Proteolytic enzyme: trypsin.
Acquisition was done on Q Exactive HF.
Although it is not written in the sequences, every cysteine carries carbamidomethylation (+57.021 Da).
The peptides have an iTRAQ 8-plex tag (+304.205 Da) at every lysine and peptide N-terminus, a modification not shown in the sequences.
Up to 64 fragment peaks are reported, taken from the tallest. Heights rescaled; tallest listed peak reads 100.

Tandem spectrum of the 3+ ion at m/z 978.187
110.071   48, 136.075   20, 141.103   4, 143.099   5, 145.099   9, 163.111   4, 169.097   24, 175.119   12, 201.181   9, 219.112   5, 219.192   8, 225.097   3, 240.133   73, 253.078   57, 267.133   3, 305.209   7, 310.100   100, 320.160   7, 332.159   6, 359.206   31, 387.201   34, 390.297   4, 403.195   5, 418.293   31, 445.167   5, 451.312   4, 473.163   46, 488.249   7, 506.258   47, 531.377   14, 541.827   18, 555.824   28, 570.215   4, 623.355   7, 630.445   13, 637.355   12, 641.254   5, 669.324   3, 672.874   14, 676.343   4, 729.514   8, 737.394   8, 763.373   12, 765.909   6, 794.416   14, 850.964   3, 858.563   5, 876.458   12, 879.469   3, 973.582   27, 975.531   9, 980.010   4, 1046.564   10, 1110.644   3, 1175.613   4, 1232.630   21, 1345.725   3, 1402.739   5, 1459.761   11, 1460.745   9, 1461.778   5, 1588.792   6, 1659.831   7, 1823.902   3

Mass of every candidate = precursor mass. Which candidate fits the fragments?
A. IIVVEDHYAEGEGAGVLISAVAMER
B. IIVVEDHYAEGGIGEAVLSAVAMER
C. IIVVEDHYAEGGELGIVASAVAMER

B, that is, IIVVEDHYAEGGIGEAVLSAVAMER. For the b and y ions, the match counts are 20 for A, 28 for B and 22 for C.

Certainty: secure
Labelled peaks:
110.071	imm(H)
136.075	imm(Y)
175.119	y1+
305.209	whole tag
390.297	a1+
418.293	b1+
531.377	b2+
555.824	b7++
630.445	b3+
637.355	b8++
672.874	b9++
676.343	y6+
729.514	b4+
737.394	b10++
763.373	y7+
765.909	b11++
794.416	b12++
850.964	b13++
858.563	b5+
876.458	y8+
879.469	b14++
973.582	b6+
975.531	y9+
1046.564	y10+
1110.644	b7+
1175.613	y11+
1232.630	y12+
1345.725	y13+
1402.739	y14+
1459.761	y15+
1588.792	y16+
1659.831	y17+